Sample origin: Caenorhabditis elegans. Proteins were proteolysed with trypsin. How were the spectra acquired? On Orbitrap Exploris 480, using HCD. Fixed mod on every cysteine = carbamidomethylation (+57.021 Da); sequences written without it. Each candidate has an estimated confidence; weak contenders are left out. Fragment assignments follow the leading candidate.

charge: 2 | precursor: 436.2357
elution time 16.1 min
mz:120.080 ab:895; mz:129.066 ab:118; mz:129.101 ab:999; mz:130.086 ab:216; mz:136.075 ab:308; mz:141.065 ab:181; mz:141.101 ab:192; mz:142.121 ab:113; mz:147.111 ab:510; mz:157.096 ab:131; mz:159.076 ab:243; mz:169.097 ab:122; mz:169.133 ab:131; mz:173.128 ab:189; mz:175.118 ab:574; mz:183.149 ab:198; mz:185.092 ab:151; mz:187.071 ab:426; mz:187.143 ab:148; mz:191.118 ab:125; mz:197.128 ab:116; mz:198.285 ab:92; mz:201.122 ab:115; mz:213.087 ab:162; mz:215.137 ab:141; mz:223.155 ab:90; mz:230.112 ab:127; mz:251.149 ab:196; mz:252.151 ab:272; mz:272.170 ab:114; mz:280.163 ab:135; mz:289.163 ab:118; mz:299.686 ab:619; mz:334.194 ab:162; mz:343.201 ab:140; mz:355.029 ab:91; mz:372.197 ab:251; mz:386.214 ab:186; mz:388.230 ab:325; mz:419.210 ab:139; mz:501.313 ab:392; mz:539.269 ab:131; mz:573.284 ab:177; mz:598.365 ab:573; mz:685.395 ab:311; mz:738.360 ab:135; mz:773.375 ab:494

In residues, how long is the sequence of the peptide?
8 residues long.

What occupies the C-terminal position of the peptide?
It is arginine (R).

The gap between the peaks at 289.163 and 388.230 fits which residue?
The peaks are 99.067 apart, matching valine (V) with residue mass 99.068.

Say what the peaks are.
175.12 y1+, 289.16 y2+, 388.23 y3+, 501.31 y4+, 598.37 y5+, 299.69 y5++, 685.40 y6+, 343.20 y6++, 187.07 b2+, 334.19 y6-H2O++, 159.08 a2+

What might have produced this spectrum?
ADSPLVNR
Posterior probability: 99%

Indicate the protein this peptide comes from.
Sphingomyelin phosphodiesterase 4 (CELE_R05D11.9, Q95ZR2), residues 164 to 171.

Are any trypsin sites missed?
None present.